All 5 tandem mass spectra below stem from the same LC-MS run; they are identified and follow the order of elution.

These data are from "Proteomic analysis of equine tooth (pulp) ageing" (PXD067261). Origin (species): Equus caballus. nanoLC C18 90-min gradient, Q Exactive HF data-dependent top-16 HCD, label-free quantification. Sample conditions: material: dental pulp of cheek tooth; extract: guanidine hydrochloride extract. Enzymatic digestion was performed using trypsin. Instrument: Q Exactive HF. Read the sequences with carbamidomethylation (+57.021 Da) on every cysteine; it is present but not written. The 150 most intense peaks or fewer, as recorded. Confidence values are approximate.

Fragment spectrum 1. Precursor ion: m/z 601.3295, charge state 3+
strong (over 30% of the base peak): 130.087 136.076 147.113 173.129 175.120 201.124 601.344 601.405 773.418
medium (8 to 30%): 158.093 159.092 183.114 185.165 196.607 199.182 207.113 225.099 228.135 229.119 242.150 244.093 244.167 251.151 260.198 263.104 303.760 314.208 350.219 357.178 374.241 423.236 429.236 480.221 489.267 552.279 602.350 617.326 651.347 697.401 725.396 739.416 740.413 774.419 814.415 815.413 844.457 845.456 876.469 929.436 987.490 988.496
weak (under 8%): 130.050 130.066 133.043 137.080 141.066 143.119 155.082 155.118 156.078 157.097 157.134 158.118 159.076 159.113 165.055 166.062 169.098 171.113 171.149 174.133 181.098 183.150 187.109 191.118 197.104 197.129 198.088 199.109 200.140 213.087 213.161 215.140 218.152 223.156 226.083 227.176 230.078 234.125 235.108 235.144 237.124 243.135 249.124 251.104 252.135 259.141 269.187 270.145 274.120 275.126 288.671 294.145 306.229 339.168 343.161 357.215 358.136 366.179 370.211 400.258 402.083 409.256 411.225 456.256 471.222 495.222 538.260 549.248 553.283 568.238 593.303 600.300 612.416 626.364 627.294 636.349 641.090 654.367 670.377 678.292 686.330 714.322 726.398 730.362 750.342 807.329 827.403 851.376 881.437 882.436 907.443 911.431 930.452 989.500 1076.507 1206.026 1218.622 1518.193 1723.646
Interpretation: TVLDLQSSIAGVNENLK selected as M+1, probable; alternatively TVLDLQ[Deamidated]SSIAGVNENLK, outside chance
Either deamidation, or the instrument picked a heavier isotope.
PTMs: none; Monoisotopic mass: 1799.9629 Da; Backbone bonds with an ion: 9 of 16; Order not fixed by the main ion series: T1-V2, L5-Q6, S7-A10, G11-V12, N13-E14
Fragment assignments (top candidate): 147.113 y1, 260.198 y2, 374.241 y3, 617.326 y5, 773.418 y7, 201.124 b2, 314.208 b3, 429.236 b4, 670.377 b6, 130.087 y1-NH3, 357.215 y3-NH3, 183.114 b2-H2O, 411.225 b4-H2O, 173.129 a2, 228.135 int AGV, 242.150 int IAG, 343.161 int VNE, 357.178 int DLQ, 358.136 int NEN, 471.222 int NENL, 174.133 a2 isotope, 774.419 y7 isotope

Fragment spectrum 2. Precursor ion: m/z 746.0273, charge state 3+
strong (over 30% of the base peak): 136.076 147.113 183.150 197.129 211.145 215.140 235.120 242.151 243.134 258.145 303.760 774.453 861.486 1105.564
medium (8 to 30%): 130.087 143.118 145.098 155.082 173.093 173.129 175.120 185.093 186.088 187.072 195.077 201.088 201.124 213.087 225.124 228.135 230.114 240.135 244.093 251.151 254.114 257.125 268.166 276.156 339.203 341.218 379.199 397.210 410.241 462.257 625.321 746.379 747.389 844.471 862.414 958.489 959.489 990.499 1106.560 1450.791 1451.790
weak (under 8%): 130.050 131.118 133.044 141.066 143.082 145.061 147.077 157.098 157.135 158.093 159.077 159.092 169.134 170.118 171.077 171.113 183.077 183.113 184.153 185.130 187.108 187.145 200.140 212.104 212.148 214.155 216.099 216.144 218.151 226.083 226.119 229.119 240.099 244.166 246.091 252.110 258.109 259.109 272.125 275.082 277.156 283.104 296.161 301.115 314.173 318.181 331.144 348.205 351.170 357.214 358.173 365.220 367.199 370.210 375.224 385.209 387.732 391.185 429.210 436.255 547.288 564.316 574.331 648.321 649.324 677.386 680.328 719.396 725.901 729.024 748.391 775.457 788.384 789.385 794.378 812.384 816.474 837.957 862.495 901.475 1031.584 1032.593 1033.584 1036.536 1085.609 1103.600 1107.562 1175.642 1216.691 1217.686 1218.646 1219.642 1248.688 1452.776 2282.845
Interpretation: EAMNCGLGQNEGLSPLQAFAK selected as M+1, probable
PTMs: only the fixed ones; Monoisotopic mass: 2234.0460 Da; Backbone bonds with an ion: 10 of 20; Order not fixed by the main ion series: E1-A2, M3-E11, G12-L13
Fragment assignments: 147.113 y1, 218.151 y2, 365.220 y3, 183.113 y3++, 436.255 y4, 564.316 y5, 339.203 y6++, 774.453 y7, 387.732 y7++, 861.486 y8, 1031.584 y10, 201.088 b2, 130.087 y1-NH3, 200.140 y2-H2O, 201.124 y2-NH3, 547.288 y5-NH3, 183.077 b2-H2O, 173.093 a2, 133.044 immonium C(cam), 775.457 y7 isotope, 862.495 y8 isotope, 1032.593 y10 isotope

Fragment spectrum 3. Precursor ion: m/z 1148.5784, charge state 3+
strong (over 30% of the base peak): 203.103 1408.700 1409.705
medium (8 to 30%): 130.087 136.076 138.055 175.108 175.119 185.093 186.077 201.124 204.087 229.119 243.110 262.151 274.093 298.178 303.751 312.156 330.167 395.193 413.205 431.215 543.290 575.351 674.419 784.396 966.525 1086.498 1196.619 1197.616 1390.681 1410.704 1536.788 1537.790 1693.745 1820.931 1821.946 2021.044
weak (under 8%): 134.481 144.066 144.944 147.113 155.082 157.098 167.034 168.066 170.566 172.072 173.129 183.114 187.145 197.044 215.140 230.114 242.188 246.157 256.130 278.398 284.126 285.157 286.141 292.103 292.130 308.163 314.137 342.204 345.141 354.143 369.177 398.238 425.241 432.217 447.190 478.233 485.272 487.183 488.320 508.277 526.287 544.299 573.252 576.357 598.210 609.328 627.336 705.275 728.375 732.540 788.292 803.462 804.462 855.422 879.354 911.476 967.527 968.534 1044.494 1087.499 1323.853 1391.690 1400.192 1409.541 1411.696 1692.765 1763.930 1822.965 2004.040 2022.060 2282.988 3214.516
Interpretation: TTIDLTQDENQYSIGNLKPDTEYEVSLISR selected as M+1, probable; alternatively TTIDLTQDEN[Deamidated]QYSIGNLKPDTEYEVSLISR, outside chance
Either deamidation, or the instrument picked a heavier isotope.
PTMs: none; Monoisotopic mass: 3441.6787 Da; Backbone bonds with an ion: 15 of 29; Order not fixed by the main ion series: I3-D4, L5-Y12, S13-I14, N16-L17, P19-D20, T21-E22
Fragment assignments (top candidate): 175.119 y1, 262.151 y2, 488.320 y4, 575.351 y5, 674.419 y6, 803.462 y7, 966.525 y8, 1196.619 y10, 1408.700 y12, 1536.788 y13, 1763.930 y15, 1820.931 y16, 2021.044 y18, 203.103 b2, 431.215 b4, 1390.681 y12-H2O, 2004.040 y18-NH3, 185.093 b2-H2O, 298.178 b3-H2O, 413.205 b4-H2O, 526.287 b5-H2O, 627.336 b6-H2O, 175.108 a2, 172.072 int GN, 173.129 int SI-CO, 183.114 int SI-H2O, 187.145 int TI-CO, 201.124 int SI, 215.140 int TI, 229.119 int ID, 230.114 int TQ, 242.188 int LK, 243.110 int NQ, 285.157 int IGN, 292.130 int QY, 312.156 int TID-H2O, 314.137 int PDT, 330.167 int TID, 342.204 int IDL, 345.141 int TQD, 398.238 int IGNL, 487.183 int QDEN, 136.076 immonium Y, 432.217 b4 isotope, 576.357 y5 isotope, 804.462 y7 isotope, 967.527 y8 isotope, 968.534 y8 2nd isotope, 1197.616 y10 isotope, 1391.690 y12-H2O isotope, 1409.705 y12 isotope, 1410.704 y12 2nd isotope, 1411.696 y12 3rd isotope, 1537.790 y13 isotope, 1821.946 y16 isotope, 2022.060 y18 isotope

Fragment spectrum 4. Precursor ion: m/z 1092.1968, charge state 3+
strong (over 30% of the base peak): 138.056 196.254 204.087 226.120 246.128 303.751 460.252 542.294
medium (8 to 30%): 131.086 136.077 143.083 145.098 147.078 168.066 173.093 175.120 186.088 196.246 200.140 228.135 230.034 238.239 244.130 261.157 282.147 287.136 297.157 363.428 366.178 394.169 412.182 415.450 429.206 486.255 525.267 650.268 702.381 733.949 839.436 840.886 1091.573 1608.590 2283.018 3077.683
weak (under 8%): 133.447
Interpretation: AATANLCIGDVITAIDGENTSNMTHLEAQNK selected as M+2, probable
PTMs: only the fixed ones; Monoisotopic mass: 3271.5449 Da; Backbone bonds with an ion: 8 of 30; Order not fixed by the main ion series: A4-N5, C7-T24, L26-E27, A28-Q29, N30-K31
Fragment assignments: 261.157 y2, 460.252 y4, 702.381 y6, 839.436 y7, 143.083 b2, 244.130 b3, 429.206 b5, 542.294 b6, 226.120 b3-H2O, 297.157 b4-H2O, 412.182 b5-NH3, 525.267 b6-NH3, 287.136 int TAN

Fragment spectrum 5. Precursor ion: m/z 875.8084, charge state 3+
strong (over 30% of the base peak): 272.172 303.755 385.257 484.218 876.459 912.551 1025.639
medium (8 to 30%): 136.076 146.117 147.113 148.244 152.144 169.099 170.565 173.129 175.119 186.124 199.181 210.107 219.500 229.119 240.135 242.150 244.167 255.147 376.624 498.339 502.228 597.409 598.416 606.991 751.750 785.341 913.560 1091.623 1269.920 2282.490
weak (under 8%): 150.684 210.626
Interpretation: TGGSAQPDAPYSGPSLLIDSLVLLPR selected as M+1, probable
PTMs: none; Monoisotopic mass: 2623.3857 Da; Backbone bonds with an ion: 9 of 25; Order not fixed by the main ion series: T1-Q6, P7-A9, P10-L17, D19-L21
Fragment assignments: 175.119 y1, 272.172 y2, 385.257 y3, 498.339 y4, 597.409 y5, 912.551 y8, 1025.639 y9, 502.228 b6, 785.341 b9, 255.147 y2-NH3, 484.218 b6-H2O, 169.099 int AP, 229.119 int ID, 136.076 immonium Y, 598.416 y5 isotope, 913.560 y8 isotope